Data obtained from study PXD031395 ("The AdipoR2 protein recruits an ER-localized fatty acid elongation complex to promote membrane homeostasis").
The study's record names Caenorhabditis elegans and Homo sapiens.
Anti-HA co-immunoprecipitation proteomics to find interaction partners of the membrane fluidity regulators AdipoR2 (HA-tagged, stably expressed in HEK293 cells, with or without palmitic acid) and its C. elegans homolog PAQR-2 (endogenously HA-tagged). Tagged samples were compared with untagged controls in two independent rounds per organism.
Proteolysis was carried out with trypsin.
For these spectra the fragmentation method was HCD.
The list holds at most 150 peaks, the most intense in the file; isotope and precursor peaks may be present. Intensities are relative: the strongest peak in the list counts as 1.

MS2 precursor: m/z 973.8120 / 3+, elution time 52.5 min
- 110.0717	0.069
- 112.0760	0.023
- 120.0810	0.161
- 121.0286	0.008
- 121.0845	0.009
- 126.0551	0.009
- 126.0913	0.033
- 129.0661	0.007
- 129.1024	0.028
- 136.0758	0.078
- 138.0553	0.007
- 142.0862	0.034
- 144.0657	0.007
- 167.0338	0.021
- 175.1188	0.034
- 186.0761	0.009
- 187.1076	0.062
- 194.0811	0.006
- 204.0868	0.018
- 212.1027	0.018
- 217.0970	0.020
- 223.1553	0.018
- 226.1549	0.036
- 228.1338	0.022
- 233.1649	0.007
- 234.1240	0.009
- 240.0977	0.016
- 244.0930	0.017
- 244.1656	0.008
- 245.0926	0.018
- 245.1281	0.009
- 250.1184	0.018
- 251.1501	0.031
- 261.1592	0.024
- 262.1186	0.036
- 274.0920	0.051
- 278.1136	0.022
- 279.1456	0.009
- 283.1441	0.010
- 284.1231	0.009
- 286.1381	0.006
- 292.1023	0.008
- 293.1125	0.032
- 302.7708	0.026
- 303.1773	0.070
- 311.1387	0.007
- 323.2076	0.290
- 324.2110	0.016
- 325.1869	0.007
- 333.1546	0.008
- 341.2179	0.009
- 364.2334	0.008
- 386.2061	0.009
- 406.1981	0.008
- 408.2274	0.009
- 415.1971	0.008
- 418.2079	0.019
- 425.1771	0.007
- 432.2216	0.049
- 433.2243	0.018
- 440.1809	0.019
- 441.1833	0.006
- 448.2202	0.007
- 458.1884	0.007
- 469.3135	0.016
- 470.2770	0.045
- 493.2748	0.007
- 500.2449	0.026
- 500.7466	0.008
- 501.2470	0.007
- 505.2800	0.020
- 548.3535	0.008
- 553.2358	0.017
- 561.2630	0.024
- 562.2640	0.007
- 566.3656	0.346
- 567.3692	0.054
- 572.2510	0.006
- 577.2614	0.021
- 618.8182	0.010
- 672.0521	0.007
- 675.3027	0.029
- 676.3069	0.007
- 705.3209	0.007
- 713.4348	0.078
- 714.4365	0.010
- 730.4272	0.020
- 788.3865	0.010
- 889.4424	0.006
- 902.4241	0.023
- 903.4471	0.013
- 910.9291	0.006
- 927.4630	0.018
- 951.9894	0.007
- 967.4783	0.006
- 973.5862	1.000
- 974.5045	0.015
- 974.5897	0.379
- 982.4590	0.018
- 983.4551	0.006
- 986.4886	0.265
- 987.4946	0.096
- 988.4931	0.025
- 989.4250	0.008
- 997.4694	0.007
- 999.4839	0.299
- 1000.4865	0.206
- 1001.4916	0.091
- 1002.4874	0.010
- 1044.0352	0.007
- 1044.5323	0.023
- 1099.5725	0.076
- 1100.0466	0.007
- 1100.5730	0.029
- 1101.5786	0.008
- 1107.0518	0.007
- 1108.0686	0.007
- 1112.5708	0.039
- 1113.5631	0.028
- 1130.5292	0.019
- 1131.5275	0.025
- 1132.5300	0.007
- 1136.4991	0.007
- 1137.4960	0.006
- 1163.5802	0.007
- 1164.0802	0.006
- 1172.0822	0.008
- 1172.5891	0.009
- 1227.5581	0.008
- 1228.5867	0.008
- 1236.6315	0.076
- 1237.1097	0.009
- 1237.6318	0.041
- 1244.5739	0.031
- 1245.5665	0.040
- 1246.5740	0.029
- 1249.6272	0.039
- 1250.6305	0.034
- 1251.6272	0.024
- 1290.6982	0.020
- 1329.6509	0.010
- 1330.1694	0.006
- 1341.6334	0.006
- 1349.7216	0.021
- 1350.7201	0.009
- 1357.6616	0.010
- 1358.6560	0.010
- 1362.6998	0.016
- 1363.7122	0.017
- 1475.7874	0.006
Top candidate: FNK(cm)EQQNAFYEILHLPNLTEEQR - favoured, 75%
Measured neutral mass: 2918.414 Da
Peaks accounted for:
- y8+, 986.49
- imm. F, 120.08
- y8+ 13C, 987.49
- imm. Y, 136.08
- y10+, 1236.63
- y9+, 1099.57
- y2+, 303.18
- imm. H, 110.07
- y3+, 432.22
- y10+ 13C, 1237.63
- b2+, 262.12
- y1+, 175.12
- y9+ 13C, 1100.57
- y8+ 13C2, 988.49
- y4+, 561.26
- b14-NH3++, 902.42
- b4+, 577.26
- y11+, 1349.72
- int. FYE, 440.18
- b2-NH3+, 245.09
- y3+ 13C, 433.22
- y21++, 1329.65
- y10++, 618.82
- imm. F 13C, 121.08
- a2+, 234.12
- y11+ 13C, 1350.72
- y19++ 13C, 1172.59
- y3-NH3+, 415.20
- y9+ 13C2, 1101.58
- int. NAF, 333.15
- int. YEI, 406.20
- int. ILH, 364.23
- y19++, 1172.08
- y17++, 1044.04
- b5+, 705.32
- b3+, 448.22
- y4+ 13C, 562.26
- y18++, 1108.07
- y19-NH3++, 1163.58
- int. EILH, 493.27
- int. LPN, 325.19
- y7+, 889.44
- b15++, 967.48
- int. FYE 13C, 441.18
- y19-NH3++ 13C, 1164.08
- b14++, 910.93